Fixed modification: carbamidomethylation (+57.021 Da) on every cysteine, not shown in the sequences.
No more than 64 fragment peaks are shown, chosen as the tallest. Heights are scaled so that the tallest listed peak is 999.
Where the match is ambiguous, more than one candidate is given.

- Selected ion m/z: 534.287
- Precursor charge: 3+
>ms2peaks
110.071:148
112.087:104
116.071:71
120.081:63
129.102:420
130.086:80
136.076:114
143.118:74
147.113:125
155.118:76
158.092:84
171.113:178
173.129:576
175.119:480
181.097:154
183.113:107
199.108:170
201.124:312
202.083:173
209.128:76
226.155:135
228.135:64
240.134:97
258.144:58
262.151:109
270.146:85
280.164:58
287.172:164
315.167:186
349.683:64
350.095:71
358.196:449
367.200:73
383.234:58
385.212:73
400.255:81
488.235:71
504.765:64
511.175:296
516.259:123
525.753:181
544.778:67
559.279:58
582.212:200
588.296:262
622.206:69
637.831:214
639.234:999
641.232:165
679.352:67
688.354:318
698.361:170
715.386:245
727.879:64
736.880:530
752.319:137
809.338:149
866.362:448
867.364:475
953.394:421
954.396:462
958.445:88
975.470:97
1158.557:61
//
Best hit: KPTVSIMEPGETRR
Match probability: 99%
Close rivals: none close
Modifications: none
Formula: C67H117N21O22S
Monoisotopic mass: 1599.8403 Da
Cleavages seen: 8 of 13
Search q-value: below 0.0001
From protein: Tripartite motif-containing protein 29 (TRIM29, Q14134)
Position in protein: 137-150
Fragment assignments: 175.12 y(1), 715.39 y(6), 358.20 y(6)++, 975.47 y(8), 488.24 y(8)++, 544.78 y(9)++, 588.30 y(10)++, 637.83 y(11)++, 688.35 y(12)++, 736.88 y(13)++, 226.16 b(2), 158.09 y(1)-NH3, 698.36 y(6)-NH3, 349.68 y(6)-NH3++, 958.45 y(8)-NH3, 1158.56 y(10)-NH3, 679.35 y(12)-H2O++, 727.88 y(13)-H2O++, 209.13 b(2)-NH3, 112.09 imm. R-NH3

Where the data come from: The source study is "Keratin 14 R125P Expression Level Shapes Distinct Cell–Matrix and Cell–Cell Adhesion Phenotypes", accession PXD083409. Species sampled: Homo sapiens. Conditions of this sample: material: integrin adhesion complexes from keratinocytes; time: 72 h culture; extract: DTBP-crosslinked integrin adhesion complex isolation, in-gel trypsin digestion. Protease used: trypsin. MS/MS acquired on Q Exactive HF.